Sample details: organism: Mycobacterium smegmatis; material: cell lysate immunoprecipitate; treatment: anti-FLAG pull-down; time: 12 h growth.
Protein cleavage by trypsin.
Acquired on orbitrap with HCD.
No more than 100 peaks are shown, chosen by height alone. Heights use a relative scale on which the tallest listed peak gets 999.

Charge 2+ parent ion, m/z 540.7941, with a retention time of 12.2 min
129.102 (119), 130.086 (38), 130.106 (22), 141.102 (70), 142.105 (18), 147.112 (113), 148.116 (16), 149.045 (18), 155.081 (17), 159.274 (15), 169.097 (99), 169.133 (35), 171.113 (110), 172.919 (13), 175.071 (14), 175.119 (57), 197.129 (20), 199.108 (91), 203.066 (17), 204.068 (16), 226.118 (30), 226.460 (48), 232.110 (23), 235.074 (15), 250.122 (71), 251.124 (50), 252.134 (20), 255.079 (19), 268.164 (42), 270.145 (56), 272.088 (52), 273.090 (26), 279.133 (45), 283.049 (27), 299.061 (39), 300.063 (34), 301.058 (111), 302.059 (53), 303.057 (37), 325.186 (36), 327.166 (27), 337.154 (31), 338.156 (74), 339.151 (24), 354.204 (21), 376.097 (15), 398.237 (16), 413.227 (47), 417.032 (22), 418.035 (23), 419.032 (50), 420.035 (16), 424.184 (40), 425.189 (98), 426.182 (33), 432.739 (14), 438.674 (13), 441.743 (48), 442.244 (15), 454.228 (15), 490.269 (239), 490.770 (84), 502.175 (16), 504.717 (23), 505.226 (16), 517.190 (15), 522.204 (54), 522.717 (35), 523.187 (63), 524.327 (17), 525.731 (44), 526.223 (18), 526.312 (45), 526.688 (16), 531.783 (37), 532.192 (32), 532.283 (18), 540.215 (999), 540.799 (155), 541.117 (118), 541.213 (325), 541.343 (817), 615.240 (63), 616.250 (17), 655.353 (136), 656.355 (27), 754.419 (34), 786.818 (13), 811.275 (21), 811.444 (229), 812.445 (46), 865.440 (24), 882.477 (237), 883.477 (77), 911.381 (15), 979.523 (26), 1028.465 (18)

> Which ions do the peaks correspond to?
[(175.12, "y1"), (413.23, "y3"), (526.31, "y4"), (655.35, "y5"), (754.42, "y6"), (811.44, "y7"), (882.48, "y8"), (441.74, "y8++"), (979.52, "y9"), (490.27, "y9++"), (199.11, "b2"), (270.15, "b3"), (327.17, "b4"), (432.74, "y8-H2O++"), (252.13, "b3-H2O"), (171.11, "a2"), (531.78, "parent-H2O++"), (141.10, "PA-CO internal"), (169.10, "PA internal"), (226.12, "PAG internal"), (325.19, "PAGV internal"), (454.23, "PAGVE internal"), (142.11, "PA-CO internal M+1"), (442.24, "y8++ M+1"), (490.77, "y9++ M+1"), (532.28, "parent-H2O++ M+1"), (656.36, "y5 M+1"), (812.45, "y7 M+1"), (883.48, "y8 M+1")]

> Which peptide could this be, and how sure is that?
TPAGVEITHR
Assignment confidence: near certain, 99%